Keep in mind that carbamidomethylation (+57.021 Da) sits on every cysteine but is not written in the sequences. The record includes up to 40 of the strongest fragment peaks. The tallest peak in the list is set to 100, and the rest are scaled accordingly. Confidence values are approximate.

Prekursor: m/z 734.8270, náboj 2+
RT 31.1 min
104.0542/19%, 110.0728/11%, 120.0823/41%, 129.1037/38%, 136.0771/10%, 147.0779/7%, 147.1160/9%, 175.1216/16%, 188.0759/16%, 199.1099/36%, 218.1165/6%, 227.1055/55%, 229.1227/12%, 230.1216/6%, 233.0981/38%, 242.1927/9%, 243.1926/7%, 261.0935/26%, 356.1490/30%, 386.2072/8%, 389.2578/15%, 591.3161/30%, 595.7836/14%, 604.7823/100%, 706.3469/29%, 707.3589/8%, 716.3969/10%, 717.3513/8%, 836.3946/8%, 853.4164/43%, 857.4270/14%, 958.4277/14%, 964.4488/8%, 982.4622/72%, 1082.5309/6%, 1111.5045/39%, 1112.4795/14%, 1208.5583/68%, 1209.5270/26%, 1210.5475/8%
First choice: MEPEEFDSDTLR
Match probability: 0.99
Intensity explained: 74%; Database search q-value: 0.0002; Organism: Homo sapiens; Neutral mass: 1467.639 Da; Specificity: one end was not made by the enzyme
Labelled peaks:
- y10(2+), 604.7823
- y8, 982.4622
- y10, 1208.5583
- internal EP, 227.1055
- y7, 853.4164
- Imm-F, 120.0823
- y9, 1111.5045
- a2, 233.0981
- internal EP-CO, 199.1099
- internal EPE, 356.1490
- y5, 591.3161
- y6, 706.3469
- b2, 261.0935
- Imm-M, 104.0542
- y1, 175.1216
- y3, 389.2578
- y10-H2O(2+), 595.7836
- y7-NH3, 836.3946
- y8-H2O, 964.4488

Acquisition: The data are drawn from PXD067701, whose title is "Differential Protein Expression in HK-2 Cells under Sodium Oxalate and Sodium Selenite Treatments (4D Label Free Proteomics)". Organism of origin: Homo sapiens. Digestion was done with trypsin. The fragmentation method was HCD, and the measurements were made on Q Exactive.